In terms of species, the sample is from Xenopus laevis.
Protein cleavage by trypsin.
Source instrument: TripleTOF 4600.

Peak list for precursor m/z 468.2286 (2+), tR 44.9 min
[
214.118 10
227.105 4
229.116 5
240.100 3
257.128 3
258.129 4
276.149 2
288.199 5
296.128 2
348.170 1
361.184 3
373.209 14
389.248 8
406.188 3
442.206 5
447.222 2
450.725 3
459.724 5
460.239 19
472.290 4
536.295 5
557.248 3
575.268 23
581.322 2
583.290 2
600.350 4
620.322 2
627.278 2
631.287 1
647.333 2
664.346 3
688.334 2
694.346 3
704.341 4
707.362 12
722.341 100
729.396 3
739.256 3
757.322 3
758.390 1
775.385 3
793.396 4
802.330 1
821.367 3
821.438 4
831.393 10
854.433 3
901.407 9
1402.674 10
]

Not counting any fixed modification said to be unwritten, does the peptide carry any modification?
No, none to report.

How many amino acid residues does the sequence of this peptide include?
8 amino acid residues.

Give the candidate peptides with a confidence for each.
* NVFDSPEK (99%)

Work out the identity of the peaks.
214.12 b2 | 361.18 b3 | 373.21 y3 | 460.24 y4 | 557.25 y5-H2O | 575.27 y5 | 722.34 y6

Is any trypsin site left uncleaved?
No, none.

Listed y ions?
y3, y4, y5 and y6.

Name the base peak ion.
What appears at m/z 722.341 is y6, namely the last 6 residues (FDSPEK), charge 1+.

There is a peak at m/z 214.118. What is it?
The annotation at m/z 214.118 is b2, which stands for the first 2 residues (NV), charge 1+.